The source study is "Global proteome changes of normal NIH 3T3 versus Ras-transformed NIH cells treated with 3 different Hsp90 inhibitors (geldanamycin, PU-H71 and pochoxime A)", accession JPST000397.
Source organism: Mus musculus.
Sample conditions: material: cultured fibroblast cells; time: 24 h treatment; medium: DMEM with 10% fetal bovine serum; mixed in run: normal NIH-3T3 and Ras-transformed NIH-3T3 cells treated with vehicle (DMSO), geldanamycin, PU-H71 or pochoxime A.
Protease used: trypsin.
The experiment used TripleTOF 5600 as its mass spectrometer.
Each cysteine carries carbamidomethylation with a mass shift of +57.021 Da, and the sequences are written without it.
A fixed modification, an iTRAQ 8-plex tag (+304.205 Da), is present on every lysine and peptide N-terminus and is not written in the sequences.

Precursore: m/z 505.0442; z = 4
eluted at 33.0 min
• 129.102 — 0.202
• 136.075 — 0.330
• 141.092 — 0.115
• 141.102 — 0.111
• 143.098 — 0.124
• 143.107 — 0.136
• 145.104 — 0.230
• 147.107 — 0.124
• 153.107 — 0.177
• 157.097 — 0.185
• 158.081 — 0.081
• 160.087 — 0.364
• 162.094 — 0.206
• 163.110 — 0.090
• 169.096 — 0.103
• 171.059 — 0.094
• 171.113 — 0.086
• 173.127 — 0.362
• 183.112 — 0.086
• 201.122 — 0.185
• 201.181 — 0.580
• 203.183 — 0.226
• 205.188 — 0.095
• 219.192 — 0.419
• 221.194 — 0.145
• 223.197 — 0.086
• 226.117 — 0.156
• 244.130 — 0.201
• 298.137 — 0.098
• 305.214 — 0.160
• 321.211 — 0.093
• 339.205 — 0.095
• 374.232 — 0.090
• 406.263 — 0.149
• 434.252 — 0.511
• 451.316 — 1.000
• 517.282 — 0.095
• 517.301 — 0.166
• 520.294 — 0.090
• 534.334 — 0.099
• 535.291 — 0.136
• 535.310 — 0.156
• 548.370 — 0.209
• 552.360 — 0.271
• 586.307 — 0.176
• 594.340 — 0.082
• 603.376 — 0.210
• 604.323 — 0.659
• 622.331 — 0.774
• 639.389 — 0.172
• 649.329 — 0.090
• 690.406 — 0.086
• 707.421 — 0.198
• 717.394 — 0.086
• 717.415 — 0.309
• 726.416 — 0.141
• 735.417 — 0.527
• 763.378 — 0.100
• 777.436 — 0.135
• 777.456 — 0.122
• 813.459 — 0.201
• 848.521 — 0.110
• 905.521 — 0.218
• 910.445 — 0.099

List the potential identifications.
ETSIIGVSLSSSTK 0.99

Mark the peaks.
{"451.316": "y1", "622.331": "b3", "604.323": "b3-H2O", "735.417": "b4", "434.252": "b1", "173.127": "internal SI-CO", "552.360": "y2", "905.521": "b6", "129.102": "internal GV-CO", "813.459": "y5", "707.421": "a4", "157.097": "internal GV", "201.122": "internal SI", "639.389": "y3", "406.263": "a1", "183.112": "internal SI-H2O", "171.113": "internal IG", "594.340": "a3"}

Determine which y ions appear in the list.
y1, y2, y3 and y5.

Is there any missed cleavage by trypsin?
None were missed.